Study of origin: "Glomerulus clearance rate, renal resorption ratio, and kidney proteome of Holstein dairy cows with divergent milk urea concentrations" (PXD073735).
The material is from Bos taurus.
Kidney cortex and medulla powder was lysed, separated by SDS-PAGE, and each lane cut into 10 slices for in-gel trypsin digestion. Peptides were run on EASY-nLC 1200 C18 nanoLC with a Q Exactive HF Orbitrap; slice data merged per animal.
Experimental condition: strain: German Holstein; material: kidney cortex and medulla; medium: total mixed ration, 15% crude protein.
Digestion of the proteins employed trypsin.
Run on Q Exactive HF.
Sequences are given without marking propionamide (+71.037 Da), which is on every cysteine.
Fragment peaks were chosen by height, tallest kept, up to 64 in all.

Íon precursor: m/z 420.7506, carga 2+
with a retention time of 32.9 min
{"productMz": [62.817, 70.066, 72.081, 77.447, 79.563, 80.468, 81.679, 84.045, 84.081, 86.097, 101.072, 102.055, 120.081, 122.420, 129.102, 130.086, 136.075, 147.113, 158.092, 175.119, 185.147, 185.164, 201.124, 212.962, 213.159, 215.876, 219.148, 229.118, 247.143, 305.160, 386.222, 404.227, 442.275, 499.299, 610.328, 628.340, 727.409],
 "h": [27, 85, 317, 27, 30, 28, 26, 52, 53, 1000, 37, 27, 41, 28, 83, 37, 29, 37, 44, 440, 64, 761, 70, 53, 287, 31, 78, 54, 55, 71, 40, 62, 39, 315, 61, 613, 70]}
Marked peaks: 70.07: immonium P; 72.08: immonium V; 84.05: immonium E-H2O; 86.10: immonium L/I; 102.06: immonium E; 158.09: y1-NH3; 175.12: y1; 185.16: a2; 201.12: internal VE-CO; 213.16: b2; 229.12: internal VE; 442.28: y4; 499.30: y5; 610.33: y6-H2O; 628.34: y6; 727.41: y7
Peptide call: IVEGGPLR - 0.99
PTMs: none
Chemical formula: C37H65N11O11
Precursor mass error: +0.2 ppm
Matched intensity: 82%
Bond coverage: 5 of 7
Observed mass: 839.487 Da
Order not fixed by the main ion series: G5-L7